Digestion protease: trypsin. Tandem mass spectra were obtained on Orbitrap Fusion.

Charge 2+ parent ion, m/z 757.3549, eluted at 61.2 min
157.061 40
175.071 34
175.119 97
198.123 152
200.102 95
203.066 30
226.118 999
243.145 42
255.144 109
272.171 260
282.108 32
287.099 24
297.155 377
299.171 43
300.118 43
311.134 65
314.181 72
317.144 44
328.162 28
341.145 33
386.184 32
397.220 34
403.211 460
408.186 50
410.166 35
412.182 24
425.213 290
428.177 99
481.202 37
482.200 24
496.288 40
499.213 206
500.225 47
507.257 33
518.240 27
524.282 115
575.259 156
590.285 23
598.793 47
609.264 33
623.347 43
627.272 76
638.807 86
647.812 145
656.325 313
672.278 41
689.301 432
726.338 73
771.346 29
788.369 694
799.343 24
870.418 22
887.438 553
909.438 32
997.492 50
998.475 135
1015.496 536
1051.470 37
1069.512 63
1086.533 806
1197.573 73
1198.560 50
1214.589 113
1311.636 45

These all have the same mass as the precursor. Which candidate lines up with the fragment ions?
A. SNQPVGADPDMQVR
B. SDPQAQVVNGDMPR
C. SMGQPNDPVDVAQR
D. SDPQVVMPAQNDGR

SDPQAQVVNGDMPR, option B. Matching b and y ions: 1 for A, 19 for B, 2 for C and 8 for D.

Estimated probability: 0.99
Assignments: 226.118 [internal PQ], 1086.533 [y_10], 788.369 [y_7], 887.438 [y_8], 1015.496 [y_9], 403.211 [y_3], 689.301 [y_6], 297.155 [internal PQA], 656.325 [y_12(2+)], 425.213 [internal PQAQ], 272.171 [y_2], 499.213 [b_5], 575.259 [y_5], 198.123 [internal PQ-CO], 647.812 [y_12-NH3(2+)], 998.475 [y_9-NH3], 524.282 [internal PQAQV], 1214.589 [y_11], 255.144 [y_2-NH3], 428.177 [b_4], 175.119 [y_1], 200.102 [internal QA], 627.272 [b_6], 726.338 [b_7], 1197.573 [y_11-NH3], 1069.512 [y_10-NH3], 997.492 [y_9-H2O], 500.225 [y_4-H2O], 598.793 [y_11-H2O(2+)], 1311.636 [y_12], 299.171 [internal AQV], 623.347 [internal PQAQVV], 300.118 [b_3], 672.278 [y_6-NH3], 481.202 [b_5-H2O], 410.166 [b_4-H2O], 175.071 [a_2], 341.145 [internal DPQ], 609.264 [b_6-H2O], 282.108 [b_3-H2O], 386.184 [y_3-NH3], 203.066 [b_2], 771.346 [y_7-NH3], 328.162 [internal QAQ], 518.240 [y_4], 287.099 [internal NGD], 412.182 [internal DPQA], 870.418 [y_8-NH3]